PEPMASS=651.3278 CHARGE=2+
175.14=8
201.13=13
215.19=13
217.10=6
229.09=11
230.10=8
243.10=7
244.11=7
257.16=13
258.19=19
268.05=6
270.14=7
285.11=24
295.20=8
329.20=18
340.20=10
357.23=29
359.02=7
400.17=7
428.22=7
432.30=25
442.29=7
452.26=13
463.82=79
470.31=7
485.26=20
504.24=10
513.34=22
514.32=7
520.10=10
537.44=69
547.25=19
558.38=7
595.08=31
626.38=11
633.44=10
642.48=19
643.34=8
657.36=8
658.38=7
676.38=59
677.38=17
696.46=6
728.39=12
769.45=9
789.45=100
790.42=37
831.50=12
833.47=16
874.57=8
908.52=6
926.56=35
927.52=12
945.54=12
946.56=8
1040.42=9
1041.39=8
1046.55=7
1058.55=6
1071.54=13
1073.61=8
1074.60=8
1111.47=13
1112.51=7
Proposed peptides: {"IDFHLEDSLGR": "99%"}
Molecular formula: C57H88N16O19 | Bond coverage: 8 of 10 | Observed mass: 1300.641 Da | Order taken from the database: S8-G10
Assignments: 789.45 -> y7, 463.82 -> y8^2, 537.44 -> y9^2, 676.38 -> y6, 790.42 -> y7 13C, 926.56 -> y8, 595.08 -> y10^2, 432.30 -> y4, 513.34 -> b4, 485.26 -> a4, 642.48 -> prec-18^2, 547.25 -> y5, 677.38 -> y6 13C, 215.19 -> y2-17, 201.13 -> a2, 927.52 -> y8 13C, 626.38 -> b5, 229.09 -> b2, 175.14 -> y1, 1073.61 -> y9, 514.32 -> b4 13C, 908.52 -> y8-18

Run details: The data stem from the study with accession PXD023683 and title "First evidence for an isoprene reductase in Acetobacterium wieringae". Recorded for this sample: organism: enrichment culture (Acetobacterium wieringae and Comamonas sp.); material: cells; medium: H2/bicarbonate minimal medium; treatment: no isoprene; time: 10 days. The digestion used trypsin. Acquisition details: instrument Orbitrap Fusion Lumos, fragmentation HCD. Fragment tolerance: 0.5 m/z.